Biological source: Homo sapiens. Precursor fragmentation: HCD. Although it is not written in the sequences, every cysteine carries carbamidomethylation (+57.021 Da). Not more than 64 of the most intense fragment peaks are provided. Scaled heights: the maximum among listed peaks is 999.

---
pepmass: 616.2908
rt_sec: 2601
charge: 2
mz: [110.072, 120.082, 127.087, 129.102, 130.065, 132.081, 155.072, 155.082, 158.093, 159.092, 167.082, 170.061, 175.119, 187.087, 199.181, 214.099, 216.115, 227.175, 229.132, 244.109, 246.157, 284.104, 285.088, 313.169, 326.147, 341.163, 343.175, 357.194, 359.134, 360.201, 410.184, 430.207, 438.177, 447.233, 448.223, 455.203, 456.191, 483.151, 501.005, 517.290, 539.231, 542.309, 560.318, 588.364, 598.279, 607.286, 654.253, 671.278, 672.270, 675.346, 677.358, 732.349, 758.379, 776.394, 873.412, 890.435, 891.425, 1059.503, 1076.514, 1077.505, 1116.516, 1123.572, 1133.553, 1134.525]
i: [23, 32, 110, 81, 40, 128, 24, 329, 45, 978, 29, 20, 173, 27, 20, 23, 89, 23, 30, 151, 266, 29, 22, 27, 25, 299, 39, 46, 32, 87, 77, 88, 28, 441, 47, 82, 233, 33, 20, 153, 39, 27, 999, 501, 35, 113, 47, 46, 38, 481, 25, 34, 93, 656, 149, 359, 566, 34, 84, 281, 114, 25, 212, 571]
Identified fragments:
175.119,y1
246.157,y2
360.201,y3
447.233,y4
560.318,y5
675.346,y6
776.394,y7
891.425,y8
1077.505,y9
1134.525,y10
155.082,b2
341.163,b3
456.191,b4
672.270,b6
158.093,y1-NH3
229.132,y2-NH3
343.175,y3-NH3
430.207,y4-NH3
542.309,y5-H2O
758.379,y7-H2O
873.412,y8-H2O
1059.503,y9-H2O
1116.516,y10-H2O
438.177,b4-H2O
539.231,b5-H2O
654.253,b6-H2O
127.087,a2
313.169,a3
607.286,precursor-H2O++
216.115,internal-GW-CO
244.109,internal-GW
159.092,immonium W
ID: PGWN(deam)TDISNAR
Posterior probability: 0.99
Formula: C52H78N16O19
Theoretical neutral mass: 1230.5629 Da
Mass error: +3.4 ppm
Bonds covered: 10 of 10
Source protein: Adenylosuccinate synthetase isozyme 2 (ADSS2, P30520)
Location: 406-416
Observed mass: 1230.567 Da
Order not shown by the fragments: none